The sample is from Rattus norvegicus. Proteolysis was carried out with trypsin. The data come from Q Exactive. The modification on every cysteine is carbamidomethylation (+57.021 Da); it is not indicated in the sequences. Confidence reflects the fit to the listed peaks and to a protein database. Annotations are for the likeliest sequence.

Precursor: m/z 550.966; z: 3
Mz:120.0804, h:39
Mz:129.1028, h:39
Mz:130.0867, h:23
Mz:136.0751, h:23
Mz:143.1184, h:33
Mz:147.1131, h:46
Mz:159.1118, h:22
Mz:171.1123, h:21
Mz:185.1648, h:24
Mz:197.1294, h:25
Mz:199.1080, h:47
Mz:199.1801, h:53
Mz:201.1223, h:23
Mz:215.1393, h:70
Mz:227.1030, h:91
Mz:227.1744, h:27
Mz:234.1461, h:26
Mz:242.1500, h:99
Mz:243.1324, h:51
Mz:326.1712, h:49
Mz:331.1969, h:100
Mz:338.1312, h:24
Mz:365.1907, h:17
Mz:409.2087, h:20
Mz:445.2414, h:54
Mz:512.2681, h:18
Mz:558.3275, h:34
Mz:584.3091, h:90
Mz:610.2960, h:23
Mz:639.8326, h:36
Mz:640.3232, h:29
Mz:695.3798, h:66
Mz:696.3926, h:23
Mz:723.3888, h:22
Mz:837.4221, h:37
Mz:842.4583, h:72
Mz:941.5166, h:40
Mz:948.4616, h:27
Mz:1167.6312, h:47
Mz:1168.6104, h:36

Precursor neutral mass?
M = (m/z − 1.00728) × 3 = 1649.876 Da.

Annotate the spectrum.
147.1131	y1 +K
234.1461	y2 +S
331.1969	y3 +P
445.2414	y4 +N
558.3275	y5 +L
695.3798	y6 +H
842.4583	y7 +F
941.5166	y8 +V
1167.6312	y10 +PE
584.3091	y10 2+
242.1500	b3 +AGL
129.1028	y1-H2O
130.0867	y1-NH3
639.8326	y11-H2O 2+
640.3232	y11-NH3 2+
143.1184	int(GL-CO)
171.1123	int(GL)
199.1080	int(EP-CO)
199.1801	int(LL-CO)
215.1393	int(LE-CO)
227.1030	int(EP)
227.1744	int(LL)
243.1324	int(LE)
326.1712	int(PEV)
610.2960	int(PEVFH)
723.3888	int(PEVFHL)
120.0804	imm(F)

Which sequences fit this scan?
AGLLEPEVFHLNPSK, 99%

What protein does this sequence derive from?
Carnitine O-palmitoyltransferase 2, mitochondrial (Cpt2, P18886), residues 168 to 182.

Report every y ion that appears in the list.
y1, y2, y3, y4, y5, y6, y7, y8 and y10.